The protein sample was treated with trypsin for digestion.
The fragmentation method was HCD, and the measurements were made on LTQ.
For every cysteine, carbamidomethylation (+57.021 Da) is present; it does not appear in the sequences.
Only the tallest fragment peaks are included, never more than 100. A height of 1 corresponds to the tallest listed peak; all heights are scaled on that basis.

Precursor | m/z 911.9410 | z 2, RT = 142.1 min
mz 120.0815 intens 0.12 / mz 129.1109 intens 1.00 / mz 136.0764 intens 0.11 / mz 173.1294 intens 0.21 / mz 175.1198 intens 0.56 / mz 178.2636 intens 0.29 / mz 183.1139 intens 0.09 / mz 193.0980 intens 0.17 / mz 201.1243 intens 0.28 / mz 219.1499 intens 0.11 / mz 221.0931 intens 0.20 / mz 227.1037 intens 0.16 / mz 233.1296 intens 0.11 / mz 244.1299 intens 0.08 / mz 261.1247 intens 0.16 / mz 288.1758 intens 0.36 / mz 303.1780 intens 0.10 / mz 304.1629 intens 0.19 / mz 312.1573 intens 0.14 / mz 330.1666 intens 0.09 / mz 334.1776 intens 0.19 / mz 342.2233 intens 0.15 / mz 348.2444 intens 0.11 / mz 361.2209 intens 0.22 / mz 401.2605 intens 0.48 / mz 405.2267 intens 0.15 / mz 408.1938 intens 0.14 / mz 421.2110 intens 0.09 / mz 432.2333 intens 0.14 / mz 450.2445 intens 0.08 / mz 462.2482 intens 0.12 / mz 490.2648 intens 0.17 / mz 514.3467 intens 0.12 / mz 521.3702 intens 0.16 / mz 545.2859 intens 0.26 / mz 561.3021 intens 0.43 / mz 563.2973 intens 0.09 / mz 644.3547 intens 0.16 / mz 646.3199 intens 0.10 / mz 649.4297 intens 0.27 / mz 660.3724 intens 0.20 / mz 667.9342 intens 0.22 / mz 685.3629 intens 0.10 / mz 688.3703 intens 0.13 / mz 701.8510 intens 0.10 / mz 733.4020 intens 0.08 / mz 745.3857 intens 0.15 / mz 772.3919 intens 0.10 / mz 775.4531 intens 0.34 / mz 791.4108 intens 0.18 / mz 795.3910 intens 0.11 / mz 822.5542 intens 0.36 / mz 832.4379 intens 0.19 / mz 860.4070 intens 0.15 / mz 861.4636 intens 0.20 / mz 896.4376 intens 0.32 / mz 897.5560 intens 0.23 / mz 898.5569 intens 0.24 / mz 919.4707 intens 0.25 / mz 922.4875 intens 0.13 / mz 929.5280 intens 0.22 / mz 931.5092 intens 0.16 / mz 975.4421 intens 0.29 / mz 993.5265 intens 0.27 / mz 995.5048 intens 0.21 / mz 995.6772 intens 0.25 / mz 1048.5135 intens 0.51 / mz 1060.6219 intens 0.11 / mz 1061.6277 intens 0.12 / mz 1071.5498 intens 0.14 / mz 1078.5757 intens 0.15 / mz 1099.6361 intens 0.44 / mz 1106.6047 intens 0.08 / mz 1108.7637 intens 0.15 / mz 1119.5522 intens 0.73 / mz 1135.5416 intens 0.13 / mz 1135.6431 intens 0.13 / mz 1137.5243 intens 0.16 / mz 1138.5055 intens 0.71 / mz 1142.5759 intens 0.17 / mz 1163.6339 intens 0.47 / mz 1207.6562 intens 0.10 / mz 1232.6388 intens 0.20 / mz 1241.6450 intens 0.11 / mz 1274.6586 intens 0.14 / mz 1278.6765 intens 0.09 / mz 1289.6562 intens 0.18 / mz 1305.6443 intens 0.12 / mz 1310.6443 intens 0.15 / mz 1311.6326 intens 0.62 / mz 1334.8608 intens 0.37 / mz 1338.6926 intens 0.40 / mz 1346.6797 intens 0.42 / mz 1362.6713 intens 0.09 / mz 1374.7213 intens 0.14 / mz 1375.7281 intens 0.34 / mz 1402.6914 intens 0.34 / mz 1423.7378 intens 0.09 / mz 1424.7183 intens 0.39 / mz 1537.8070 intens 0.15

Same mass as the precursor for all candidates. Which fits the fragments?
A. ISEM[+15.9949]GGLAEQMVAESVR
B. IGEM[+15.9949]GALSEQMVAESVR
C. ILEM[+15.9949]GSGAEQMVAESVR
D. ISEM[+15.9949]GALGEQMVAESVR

Best fit: A
Match counts for b and y ions: 14 for A, 9 for B, 9 for C and 12 for D.

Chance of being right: 99%
Interpreted peaks:
  173.1294 a2
  175.1198 y1
  183.1139 b2-H2O
  201.1243 b2
  312.1573 b3-H2O
  330.1666 b3
  361.2209 y3
  490.2648 y4
  561.3021 y5
  660.3724 y6
  791.4108 y7
  919.4707 y8
  1048.5135 y9
  1119.5522 y10
  1232.6388 y11
  1289.6562 y12
  1346.6797 y13